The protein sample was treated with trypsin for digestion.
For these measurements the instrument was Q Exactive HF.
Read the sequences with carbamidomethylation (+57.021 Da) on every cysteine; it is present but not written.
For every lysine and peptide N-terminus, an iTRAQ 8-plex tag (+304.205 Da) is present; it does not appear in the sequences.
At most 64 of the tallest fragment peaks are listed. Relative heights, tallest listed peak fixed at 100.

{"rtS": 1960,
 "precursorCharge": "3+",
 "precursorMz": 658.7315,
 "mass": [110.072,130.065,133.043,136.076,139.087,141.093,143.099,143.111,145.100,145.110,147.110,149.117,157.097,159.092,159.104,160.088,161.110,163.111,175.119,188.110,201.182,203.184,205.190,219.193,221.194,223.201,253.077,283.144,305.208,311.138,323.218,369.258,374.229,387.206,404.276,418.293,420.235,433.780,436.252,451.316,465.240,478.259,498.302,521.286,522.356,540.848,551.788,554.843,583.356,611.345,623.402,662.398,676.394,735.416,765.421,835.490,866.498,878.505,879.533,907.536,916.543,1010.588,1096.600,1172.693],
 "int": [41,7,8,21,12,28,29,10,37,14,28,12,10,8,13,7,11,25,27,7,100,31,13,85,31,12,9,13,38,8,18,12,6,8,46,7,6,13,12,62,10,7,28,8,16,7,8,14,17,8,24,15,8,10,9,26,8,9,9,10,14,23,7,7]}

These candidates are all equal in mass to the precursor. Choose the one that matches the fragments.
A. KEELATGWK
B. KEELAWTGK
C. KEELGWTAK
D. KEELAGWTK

Selected: C, KEELGWTAK. In terms of matched b and y ions, the counts are 6 for A, 6 for B, 10 for C and 6 for D.

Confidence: 0.99
Assignments: y1 at 451.316, b3 2+ at 498.302, y3 at 623.402, b5 2+ at 583.356, y2 at 522.356, b4 2+ at 554.843, b2 2+ at 433.780, b1 2+ at 369.258, b6 2+ at 676.394, imm W at 159.092, y5 at 866.498